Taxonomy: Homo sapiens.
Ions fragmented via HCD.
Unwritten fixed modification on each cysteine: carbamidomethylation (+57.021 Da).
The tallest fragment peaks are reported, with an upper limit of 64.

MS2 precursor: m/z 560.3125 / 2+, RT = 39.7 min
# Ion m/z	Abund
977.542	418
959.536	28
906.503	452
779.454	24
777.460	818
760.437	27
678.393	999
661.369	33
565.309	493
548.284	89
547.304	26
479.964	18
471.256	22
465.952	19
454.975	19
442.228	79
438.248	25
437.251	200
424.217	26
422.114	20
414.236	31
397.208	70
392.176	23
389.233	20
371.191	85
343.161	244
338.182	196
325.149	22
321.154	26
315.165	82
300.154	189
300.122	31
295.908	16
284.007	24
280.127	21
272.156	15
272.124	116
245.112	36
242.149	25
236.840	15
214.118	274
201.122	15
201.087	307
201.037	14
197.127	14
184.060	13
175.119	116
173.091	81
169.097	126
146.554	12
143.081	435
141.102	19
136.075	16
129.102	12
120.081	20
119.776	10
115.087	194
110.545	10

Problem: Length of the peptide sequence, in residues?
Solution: Residues: 10.

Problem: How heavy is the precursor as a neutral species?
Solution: Applying (m/z − 1.00728) × 2 yields 1118.610 Da.

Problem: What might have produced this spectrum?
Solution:
1. AAAEVLQVYR (99%)

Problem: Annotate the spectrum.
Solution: 175.119 y1, 338.182 y2, 437.251 y3, 565.309 y4, 678.393 y5, 777.460 y6, 389.233 y6(2+), 906.503 y7, 977.542 y8, 143.081 b2, 214.118 b3, 343.161 b4, 442.228 b5, 321.154 y2-NH3, 548.284 y4-NH3, 661.369 y5-NH3, 760.437 y6-NH3, 959.536 y8-H2O, 325.149 b4-H2O, 424.217 b5-H2O, 115.087 a2, 315.165 a4, 414.236 a5, 173.091 internal AE-CO, 201.087 internal AE, 242.149 internal LQ, 272.124 internal AAE, 300.154 internal AEV, 371.191 internal AAEV, 136.075 Imm-Y

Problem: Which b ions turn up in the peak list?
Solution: b2, b3, b4 and b5.

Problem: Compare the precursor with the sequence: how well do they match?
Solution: Calc. m/z 560.3115, error +1.8 ppm.

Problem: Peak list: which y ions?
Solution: y1, y2, y3, y4, y5, y6, y7 and y8.

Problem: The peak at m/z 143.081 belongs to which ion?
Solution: The identity of the m/z 143.081 peak is b2: the first 2 residues (AA), charge 1+.